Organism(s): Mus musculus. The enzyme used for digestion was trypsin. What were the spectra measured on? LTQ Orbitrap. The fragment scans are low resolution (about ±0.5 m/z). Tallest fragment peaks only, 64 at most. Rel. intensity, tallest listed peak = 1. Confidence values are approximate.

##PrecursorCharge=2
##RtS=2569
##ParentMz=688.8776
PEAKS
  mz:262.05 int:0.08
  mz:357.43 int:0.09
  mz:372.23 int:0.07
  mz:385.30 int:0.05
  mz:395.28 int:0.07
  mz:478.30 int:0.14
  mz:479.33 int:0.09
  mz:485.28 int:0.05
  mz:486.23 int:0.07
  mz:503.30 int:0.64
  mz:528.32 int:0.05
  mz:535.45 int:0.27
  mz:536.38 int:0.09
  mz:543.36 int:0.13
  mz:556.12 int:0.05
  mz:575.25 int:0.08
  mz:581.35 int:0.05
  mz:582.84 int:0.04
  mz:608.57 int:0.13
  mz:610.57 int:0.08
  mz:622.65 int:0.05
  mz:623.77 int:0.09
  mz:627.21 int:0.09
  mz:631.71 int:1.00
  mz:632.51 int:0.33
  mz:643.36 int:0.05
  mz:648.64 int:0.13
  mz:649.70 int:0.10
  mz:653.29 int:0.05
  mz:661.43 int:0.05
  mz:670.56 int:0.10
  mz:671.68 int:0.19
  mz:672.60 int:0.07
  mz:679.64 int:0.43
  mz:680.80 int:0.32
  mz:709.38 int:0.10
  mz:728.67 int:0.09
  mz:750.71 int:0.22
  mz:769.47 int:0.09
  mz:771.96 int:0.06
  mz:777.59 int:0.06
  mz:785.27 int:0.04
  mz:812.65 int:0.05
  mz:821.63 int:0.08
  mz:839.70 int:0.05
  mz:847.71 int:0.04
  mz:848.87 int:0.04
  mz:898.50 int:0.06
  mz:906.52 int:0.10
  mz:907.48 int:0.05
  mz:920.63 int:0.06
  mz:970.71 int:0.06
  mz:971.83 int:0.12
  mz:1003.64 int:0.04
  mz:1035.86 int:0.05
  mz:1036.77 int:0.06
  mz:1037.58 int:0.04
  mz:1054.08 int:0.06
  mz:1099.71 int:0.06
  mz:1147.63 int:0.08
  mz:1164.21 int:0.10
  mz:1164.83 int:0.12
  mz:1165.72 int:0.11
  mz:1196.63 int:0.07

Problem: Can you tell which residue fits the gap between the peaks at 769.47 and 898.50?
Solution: The observed gap, 129.03, agrees with the residue mass of glutamate (E), 129.04.

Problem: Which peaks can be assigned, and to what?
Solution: 608.57 = y5; 679.64 = y6; 750.71 = y7; 821.63 = y8; 920.63 = y9; 1035.86 = y10; 1164.83 = y11; 769.47 = b8; 898.50 = b9; 1196.63 = b12; 661.43 = y6-H2O; 670.56 = a7; 1165.72 = y11 isotope

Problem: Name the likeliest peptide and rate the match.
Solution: VLEDVAAAEQGLR(+6) (prob. 99%)